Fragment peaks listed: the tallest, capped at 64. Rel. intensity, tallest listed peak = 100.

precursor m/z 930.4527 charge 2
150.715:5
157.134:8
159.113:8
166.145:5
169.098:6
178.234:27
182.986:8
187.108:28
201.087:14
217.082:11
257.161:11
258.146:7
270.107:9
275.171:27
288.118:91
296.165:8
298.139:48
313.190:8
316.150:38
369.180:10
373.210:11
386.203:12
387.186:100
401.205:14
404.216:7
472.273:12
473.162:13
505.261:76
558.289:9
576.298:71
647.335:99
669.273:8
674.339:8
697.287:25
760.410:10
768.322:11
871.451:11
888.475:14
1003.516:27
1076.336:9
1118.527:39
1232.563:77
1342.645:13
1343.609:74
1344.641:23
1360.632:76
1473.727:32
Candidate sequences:
1) VSEAIQNDDQIAATEQK - 99%
Elemental formula: C76H126N22O32; Explained intensity: 86%; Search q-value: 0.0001; Source protein: Oxysterol-binding protein (LOC113508929, A0A7E5X5M7); Location: 662-678; Measured neutral mass: 1858.891 Da
Peak annotations:
150.715:5 [?]
157.134:8 [?]
159.113:8 [a2]
166.145:5 [?]
169.098:6 [b2-H2O]
178.234:27 [?]
182.986:8 [?]
187.108:28 [b2]
201.087:14 [internal-EA]
217.082:11 [internal-SE]
257.161:11 [y2-H2O]
258.146:7 [y2-NH3]
270.107:9 [internal-SEA-H2O]
275.171:27 [y2]
288.118:91 [internal-SEA]
296.165:8 [?]
298.139:48 [b3-H2O]
313.190:8 [?]
316.150:38 [b3]
369.180:10 [b4-H2O]
373.210:11 [?]
386.203:12 [y3-H2O]
387.186:100 [b4]
401.205:14 [internal-SEAI]
404.216:7 [y3]
472.273:12 [?]
473.162:13 [internal-QNDD]
505.261:76 [y4]
558.289:9 [y5-H2O]
576.298:71 [y5]
647.335:99 [y6]
669.273:8 [?]
674.339:8 [?]
697.287:25 [?]
760.410:10 [y7]
768.322:11 [?]
871.451:11 [y8-NH3]
888.475:14 [y8]
1003.516:27 [y9]
1076.336:9 [?]
1118.527:39 [y10]
1232.563:77 [y11]
1342.645:13 [y12-H2O]
1343.609:74 [y12-NH3]
1344.641:23 [?]
1360.632:76 [y12]
1473.727:32 [y13]

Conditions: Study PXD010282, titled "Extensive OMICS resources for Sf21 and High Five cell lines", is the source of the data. Species in the dataset: Spodoptera frugiperda and Trichoplusia ni. The sample: strain: High Five; material: cells; extract: tryptic peptides, high pH reversed-phase prefractionated; method: MaxQuant Andromeda peak list, HCD FTMS. The protease used was trypsin. Processing: isotope clusters collapsed and converted to charge 1; other peaks left as measured.